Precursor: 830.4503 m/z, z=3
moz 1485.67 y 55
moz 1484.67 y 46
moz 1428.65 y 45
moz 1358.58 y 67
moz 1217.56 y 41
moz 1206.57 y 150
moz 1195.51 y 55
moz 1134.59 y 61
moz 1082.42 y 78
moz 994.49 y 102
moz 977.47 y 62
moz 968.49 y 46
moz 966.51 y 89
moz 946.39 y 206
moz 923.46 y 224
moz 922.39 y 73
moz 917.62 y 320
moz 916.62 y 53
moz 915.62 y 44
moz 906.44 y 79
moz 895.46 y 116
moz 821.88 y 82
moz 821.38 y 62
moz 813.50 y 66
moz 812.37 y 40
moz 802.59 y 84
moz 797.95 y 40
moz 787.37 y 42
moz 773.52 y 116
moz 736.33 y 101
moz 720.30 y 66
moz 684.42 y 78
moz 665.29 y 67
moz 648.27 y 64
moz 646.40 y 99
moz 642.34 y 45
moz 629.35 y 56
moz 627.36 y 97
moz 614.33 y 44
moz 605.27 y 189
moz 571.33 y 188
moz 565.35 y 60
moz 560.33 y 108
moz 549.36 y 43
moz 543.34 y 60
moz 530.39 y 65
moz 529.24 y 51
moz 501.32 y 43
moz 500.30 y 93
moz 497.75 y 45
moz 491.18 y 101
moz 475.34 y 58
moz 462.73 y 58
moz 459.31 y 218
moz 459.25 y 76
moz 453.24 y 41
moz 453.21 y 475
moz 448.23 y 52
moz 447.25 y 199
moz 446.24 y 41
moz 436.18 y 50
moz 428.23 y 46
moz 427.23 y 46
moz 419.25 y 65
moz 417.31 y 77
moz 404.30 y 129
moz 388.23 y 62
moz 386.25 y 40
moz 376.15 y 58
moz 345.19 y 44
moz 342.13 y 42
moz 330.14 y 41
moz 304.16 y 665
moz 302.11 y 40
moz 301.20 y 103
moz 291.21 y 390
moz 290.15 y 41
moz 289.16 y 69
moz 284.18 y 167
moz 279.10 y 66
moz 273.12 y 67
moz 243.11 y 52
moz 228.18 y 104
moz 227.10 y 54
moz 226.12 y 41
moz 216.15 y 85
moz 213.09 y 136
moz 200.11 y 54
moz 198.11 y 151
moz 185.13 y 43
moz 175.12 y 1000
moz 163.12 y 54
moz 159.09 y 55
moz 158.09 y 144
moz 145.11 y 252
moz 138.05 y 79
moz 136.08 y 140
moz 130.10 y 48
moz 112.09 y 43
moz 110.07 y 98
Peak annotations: 175.12 y1 | 304.16 y2 | 605.27 y4 | 720.30 y5 | 946.39 y7 | 417.31 b1 | 530.39 b2 | 802.59 b3 | 917.62 b4 | 459.31 b4++ | 565.35 b6++ | 158.09 y1-NH3 | 342.13 int PED | 501.32 int IK[+144.1021]D | 614.33 int K[+144.1021]PED | 627.36 int PDAAK[+144.1021] | 112.09 imm. R-NH3 | 159.09 imm. W | 145.11 intact tag
Leading candidate: [+144.1021]-K[+144.1021]IK[+144.1021]DPDAAK[+144.1021]PEDWDER
Assignment confidence: 99%
Molecular formula: C99[13C]12H177N27[15N]4O33
Matched intensity: 35%
Species: Mus musculus
Order not shown by the fragments: P5-D6, A7-K9, P10-E11, W13-D14

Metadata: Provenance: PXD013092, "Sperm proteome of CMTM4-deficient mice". Taxonomy: Mus musculus. Sample conditions: material: sperm; itraq mix: Cmtm4 knockout and wild type. The proteins underwent trypsin digestion. For these measurements the instrument was Q Exactive.